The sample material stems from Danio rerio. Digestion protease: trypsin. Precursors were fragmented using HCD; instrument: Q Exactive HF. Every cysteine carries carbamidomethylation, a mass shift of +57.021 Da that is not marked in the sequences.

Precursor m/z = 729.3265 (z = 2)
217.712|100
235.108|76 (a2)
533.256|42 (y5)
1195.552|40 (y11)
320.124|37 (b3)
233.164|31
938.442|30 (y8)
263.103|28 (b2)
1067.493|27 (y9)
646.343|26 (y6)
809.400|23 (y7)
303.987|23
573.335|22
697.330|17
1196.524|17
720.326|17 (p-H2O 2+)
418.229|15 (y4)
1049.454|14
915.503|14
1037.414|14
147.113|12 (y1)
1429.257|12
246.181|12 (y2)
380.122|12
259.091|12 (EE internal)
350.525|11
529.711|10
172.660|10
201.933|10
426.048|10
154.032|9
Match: DFGAEEYLN[Deamidated]GDVK 99%
Mods: deamidation on N9 | Calculated monoisotopic mass: 1456.6358 Da | Mass error: +1.8 ppm | Intensity explained: 54% | From protein: L-threonine ammonia-lyase (LOC100331665, A0AC58H3C9) | Residues: 212-224 | Order taken from the database: D1-F2, G10-D11